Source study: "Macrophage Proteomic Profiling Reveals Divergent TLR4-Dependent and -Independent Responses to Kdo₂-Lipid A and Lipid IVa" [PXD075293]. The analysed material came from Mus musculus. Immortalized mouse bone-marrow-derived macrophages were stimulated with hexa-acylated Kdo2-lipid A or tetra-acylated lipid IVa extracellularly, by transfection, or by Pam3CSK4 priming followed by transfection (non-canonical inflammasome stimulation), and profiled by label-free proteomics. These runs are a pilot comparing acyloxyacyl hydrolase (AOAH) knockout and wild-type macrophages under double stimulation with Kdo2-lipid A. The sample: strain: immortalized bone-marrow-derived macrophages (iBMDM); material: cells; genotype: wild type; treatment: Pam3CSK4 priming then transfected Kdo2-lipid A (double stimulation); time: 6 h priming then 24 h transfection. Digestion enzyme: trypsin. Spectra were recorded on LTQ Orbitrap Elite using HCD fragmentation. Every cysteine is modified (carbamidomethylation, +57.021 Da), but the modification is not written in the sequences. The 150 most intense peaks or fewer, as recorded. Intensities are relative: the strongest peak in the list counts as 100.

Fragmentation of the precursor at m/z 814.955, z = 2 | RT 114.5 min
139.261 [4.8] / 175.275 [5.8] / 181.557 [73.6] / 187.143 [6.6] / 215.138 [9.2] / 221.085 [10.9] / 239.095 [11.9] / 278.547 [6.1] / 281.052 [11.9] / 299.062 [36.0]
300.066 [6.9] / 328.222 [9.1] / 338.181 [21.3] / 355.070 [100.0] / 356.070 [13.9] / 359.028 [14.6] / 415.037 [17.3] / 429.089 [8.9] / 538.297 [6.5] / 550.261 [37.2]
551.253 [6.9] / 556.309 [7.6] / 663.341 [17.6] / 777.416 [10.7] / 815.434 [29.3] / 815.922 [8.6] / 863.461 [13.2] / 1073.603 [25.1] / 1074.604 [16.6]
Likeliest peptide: TLLNNPLSIIPDYR (confident)
Mods: none
Share of listed intensity explained: 31%
Protein match: Nischarin (Nisch, Q80TM9)
Specificity: one end was not made by the enzyme
Peak labels: 187.143 is a2 | 215.138 is b2 | 328.222 is b3 | 338.181 is y2 | 538.297 is b5-H2O | 550.261 is y4 | 556.309 is b5 | 663.341 is y5 | 863.461 is y7 | 1073.603 is y9 | 1074.604 is y9 iso1